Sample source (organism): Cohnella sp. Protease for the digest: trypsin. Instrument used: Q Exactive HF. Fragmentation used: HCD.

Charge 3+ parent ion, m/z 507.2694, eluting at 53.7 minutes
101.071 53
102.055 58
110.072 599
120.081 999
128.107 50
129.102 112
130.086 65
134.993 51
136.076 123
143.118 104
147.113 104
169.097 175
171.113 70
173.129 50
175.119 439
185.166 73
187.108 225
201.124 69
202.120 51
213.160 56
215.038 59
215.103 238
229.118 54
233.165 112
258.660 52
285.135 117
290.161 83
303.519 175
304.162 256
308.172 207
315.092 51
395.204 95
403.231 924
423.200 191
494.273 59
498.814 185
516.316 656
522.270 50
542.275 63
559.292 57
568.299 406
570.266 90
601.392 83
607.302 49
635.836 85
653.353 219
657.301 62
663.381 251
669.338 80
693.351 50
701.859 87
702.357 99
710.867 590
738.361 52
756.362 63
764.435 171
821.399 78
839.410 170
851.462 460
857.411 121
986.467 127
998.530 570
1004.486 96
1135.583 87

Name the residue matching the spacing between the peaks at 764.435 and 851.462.
It works out to 87.027, which fits serine (S) (residue mass 87.032).

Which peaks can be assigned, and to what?
y1+ +R at 175.119; y2+ +E at 304.162; y3+ +V at 403.231; y3++ at 202.120; y4+ +I at 516.316; y4++ at 258.660; y5+ +F at 663.381; y6+ +T at 764.435; y7+ +S at 851.462; y8+ +F at 998.530; y9+ +H at 1135.583; y9++ at 568.299; y11++ +GL at 653.353; y12++ +D at 710.867; b2+ +VD at 215.103; b5+ +GLH at 522.270; b6+ +F at 669.338; b7+ +S at 756.362; b8+ +T at 857.411; b9+ +F at 1004.486; b10++ +I at 559.292; y12-H2O++ at 701.859; y12-NH3++ at 702.357; b7-H2O+ at 738.361; b8-H2O+ at 839.410; b9-H2O+ at 986.467; a2+ at 187.108; a5+ at 494.273; int(GL-CO) at 143.118; int(GL) at 171.113; int(IV-CO) at 185.166; int(VE-CO) at 201.124; int(IV) at 213.160; int(VE) at 229.118; int(HF) at 285.135; int(GLH) at 308.172; int(DGLH) at 423.200; E immonium at 102.055; H immonium at 110.072; F immonium at 120.081

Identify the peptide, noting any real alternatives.
VDGLHFSTFIVER (prob. 99%)

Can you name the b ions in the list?
b2, b5, b6, b7, b8, b9 and b10.

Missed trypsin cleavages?
Zero missed sites.

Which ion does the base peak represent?
That's F immonium at m/z 120.081, in other words the immonium ion of phenylalanine.